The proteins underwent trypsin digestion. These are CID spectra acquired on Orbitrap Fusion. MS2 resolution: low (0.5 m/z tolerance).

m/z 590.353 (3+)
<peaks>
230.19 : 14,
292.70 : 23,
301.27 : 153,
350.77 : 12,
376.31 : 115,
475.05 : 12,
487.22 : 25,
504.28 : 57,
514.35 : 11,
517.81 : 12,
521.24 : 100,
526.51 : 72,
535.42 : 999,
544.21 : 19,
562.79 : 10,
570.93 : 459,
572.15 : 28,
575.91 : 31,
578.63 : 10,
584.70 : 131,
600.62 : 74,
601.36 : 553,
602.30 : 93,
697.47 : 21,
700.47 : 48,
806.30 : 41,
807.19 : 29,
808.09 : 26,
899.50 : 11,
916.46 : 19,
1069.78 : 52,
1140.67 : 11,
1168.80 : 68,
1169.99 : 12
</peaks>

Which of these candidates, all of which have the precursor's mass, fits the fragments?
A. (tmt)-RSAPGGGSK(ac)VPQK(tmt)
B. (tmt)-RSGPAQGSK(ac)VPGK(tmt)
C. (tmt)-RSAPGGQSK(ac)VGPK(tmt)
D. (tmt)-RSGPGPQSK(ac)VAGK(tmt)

A. Match counts for b and y ions: 13 for A, 5 for B, 5 for C and 4 for D.

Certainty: 99%
Peaks accounted for:
y1: 376.31
y2: 504.28
y3: 601.36
y3++: 301.27
y4: 700.47
b8: 899.50
b9: 1069.78
b9++: 535.42
b10: 1168.80
b12++: 697.47
y2-NH3: 487.22
b10-H2O++: 575.91
y3 13C: 602.30
b10 13C: 1169.99